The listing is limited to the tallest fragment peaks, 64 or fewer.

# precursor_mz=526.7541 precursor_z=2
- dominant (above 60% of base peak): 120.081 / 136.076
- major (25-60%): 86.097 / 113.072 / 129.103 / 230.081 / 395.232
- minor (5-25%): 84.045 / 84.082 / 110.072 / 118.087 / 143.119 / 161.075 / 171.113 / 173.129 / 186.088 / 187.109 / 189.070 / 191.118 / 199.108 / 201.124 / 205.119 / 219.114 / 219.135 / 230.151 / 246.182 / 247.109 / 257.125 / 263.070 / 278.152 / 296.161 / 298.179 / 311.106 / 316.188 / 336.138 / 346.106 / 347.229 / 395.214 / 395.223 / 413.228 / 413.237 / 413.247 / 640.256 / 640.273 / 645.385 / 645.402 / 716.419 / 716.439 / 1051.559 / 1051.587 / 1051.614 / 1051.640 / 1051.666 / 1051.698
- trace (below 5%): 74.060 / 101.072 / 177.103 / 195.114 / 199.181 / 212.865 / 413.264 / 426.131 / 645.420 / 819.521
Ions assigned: y1 +V at 118.087, y2 +T at 219.135, y3 +P at 316.188, y4 +P at 413.237, b2 +YM(ox) at 311.106, b3 +D at 426.131, b5 +TL at 640.256, y2-H2O at 201.124, y3-H2O at 298.179, y4-H2O at 395.232, b2-CH4SO at 247.109, int PPT-H2O at 278.152, int PPT at 296.161, imm T at 74.060, imm L/I at 86.097, imm Y at 136.076
Best match: YM(ox)DTLPPTV
Probability correct: 99%
Modified residues: oxidation on M2
Formula: C47H73N9O16S
Explained intensity: 34%
Backbone bonds with an ion: 6 of 8
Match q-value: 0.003
Source protein: Cleavage and polyadenylation specificity factor subunit 6 (CPSF6, Q16630)
Protein positions: 52-60
Measured neutral mass: 1051.494 Da

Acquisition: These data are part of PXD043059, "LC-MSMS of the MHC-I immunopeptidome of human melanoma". The sample was prepared from Homo sapiens. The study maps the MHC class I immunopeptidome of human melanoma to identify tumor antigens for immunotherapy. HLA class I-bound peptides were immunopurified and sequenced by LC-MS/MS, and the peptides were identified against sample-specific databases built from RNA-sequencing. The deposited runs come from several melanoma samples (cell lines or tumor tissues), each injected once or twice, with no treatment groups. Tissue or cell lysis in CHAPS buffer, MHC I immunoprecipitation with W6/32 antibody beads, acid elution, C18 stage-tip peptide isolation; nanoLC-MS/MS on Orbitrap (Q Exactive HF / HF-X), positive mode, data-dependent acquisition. Conditions of this sample: extract: MHC class I immunoprecipitated peptides. Which protease was used? None; the peptides were measured undigested.